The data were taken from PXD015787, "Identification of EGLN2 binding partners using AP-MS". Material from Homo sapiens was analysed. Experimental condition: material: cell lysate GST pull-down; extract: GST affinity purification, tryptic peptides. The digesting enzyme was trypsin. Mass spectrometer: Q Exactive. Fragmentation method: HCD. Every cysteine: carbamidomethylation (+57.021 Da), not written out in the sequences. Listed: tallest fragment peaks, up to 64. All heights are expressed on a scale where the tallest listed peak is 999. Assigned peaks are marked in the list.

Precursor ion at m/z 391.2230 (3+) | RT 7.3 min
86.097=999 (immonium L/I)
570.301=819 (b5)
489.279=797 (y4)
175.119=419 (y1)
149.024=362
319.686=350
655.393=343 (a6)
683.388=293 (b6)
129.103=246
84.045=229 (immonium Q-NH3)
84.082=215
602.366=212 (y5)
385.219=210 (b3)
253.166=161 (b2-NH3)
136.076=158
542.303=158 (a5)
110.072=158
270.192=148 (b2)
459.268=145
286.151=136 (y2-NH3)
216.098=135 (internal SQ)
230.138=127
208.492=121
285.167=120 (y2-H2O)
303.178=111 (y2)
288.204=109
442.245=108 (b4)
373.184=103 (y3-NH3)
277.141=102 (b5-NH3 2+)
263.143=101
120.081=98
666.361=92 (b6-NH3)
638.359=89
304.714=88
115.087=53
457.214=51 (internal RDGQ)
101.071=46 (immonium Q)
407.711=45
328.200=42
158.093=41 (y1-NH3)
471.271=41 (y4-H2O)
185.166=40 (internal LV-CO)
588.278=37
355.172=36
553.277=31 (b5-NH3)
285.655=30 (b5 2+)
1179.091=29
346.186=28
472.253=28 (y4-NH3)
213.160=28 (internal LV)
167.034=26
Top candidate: LRDGQLVSQR [confident, 99%]
Monoisotopic mass: 1170.6469 Da
Precursor mass error: +0.2 ppm
Matched intensity: 69%
Protein: Prolyl hydroxylase EGLN2 (EGLN2, Q96KS0)
Residues: 219-228
Neutral mass: 1170.647 Da
Order not shown by the fragments: L1-R2, V7-S8